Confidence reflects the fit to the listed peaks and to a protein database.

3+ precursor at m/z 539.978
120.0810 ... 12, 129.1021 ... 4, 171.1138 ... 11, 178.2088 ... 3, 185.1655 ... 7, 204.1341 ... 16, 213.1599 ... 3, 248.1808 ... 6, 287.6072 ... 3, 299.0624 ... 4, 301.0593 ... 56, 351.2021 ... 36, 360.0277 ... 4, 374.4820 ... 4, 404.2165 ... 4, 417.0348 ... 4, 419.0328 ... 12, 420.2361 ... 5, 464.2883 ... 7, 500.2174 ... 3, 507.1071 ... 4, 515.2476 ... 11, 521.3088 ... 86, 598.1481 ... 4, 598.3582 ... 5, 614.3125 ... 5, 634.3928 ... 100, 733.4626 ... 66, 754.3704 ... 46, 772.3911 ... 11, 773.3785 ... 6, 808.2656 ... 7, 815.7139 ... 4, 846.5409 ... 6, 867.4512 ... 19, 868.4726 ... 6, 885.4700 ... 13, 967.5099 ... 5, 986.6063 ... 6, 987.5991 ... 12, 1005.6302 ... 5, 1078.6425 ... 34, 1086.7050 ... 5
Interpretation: IGSEQVGTIVIGLFGK (confidence 0.99)
Modified residues: none
Formula: C74H124N18O22
Monoisotopic mass: 1616.9138 Da
Bonds covered: 10 of 15
Protein's organism: Trichoplusia ni
Neutral mass: 1616.912 Da
Marked peaks:
ion	m/z
F immonium	120.08
y1-H2O	129.10
b2	171.11
internal IV-CO	185.17
y2	204.13
internal IV	213.16
y3	351.20
y4	464.29
b5	515.25
y5	521.31
b6	614.31
y6	634.39
y7	733.46
b8-H2O	754.37
b8	772.39
y8	846.54
b9-H2O	867.45
b9	885.47
b10-NH3	967.51
y10-H2O	986.61
y10-NH3	987.60

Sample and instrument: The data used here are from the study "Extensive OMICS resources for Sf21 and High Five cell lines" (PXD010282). Organisms in this study: Spodoptera frugiperda and Trichoplusia ni. The sample: strain: High Five; material: cells; extract: tryptic peptides, high pH reversed-phase prefractionated; method: MaxQuant Andromeda peak list, HCD FTMS. The protease used was trypsin. The peak lists were processed by MaxQuant, which moves fragments of known charge to their 1+ m/z.